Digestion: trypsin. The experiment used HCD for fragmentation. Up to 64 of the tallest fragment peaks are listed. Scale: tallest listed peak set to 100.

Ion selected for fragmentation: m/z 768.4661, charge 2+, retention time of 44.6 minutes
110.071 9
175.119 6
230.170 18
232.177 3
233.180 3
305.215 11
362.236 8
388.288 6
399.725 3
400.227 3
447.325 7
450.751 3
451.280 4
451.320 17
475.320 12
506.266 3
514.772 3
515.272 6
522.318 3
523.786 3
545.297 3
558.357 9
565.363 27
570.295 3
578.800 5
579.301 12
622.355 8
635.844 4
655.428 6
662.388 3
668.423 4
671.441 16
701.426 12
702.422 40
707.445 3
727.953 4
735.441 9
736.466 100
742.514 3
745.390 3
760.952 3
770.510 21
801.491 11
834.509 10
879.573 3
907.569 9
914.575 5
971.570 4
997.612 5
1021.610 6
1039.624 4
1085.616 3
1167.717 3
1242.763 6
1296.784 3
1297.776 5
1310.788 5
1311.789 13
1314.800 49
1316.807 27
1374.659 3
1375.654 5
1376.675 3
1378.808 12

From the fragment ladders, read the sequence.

The uncharged mass of the precursor at m/z 768.4661 (2+) is 1534.918 Da.

y series (read from the C-terminus; start 19.018, water plus a proton):
y1 451.320: +432.302 = K(+304.21)
y2 565.363: +114.043 = N
y3 702.422: +137.059 = H
y4 801.491: +99.069 = V
y5 914.575: +113.084 = L/I
Step from the last y ion to MH+: 621.35 = an unassigned stretch

Take a proton (1.007) as the start and read the b series from the N-terminus:
b1 362.236: +361.229 = G with the terminal +304.21
b2 475.320: +113.084 = L/I
b3 622.355: +147.035 = M(+15.99)
b4 735.441: +113.086 = L/I
b5 834.509: +99.068 = V
b6 971.570: +137.061 = H
b7 1085.616: +114.046 = N
MH+ less water exceeds the last b ion by 432.30, corresponding to K(+304.21)

Peptide match (tmtpro)-GLM(ox)LVHNK(tmtpro); calc. mass 1534.915 Da. The steps do not tell L from I, so the letters chosen there are not shown by the ladders.

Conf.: high, 99%
Peak labels: 110.071: imm. H | 305.215: tag ion | 362.236: b1 | 447.325: a2 | 451.320: y1 | 475.320: b2 | 558.357: b3-CH4SO | 565.363: y2 | 622.355: b3 | 671.441: b4-CH4SO | 702.422: y3 | 707.445: a4 | 735.441: b4 | 736.466: prec-CH4SO^2 | 770.510: b5-CH4SO | 801.491: y4 | 834.509: b5 | 907.569: b6-CH4SO | 914.575: y5 | 971.570: b6 | 997.612: y6-CH4SO | 1021.610: b7-CH4SO | 1085.616: b7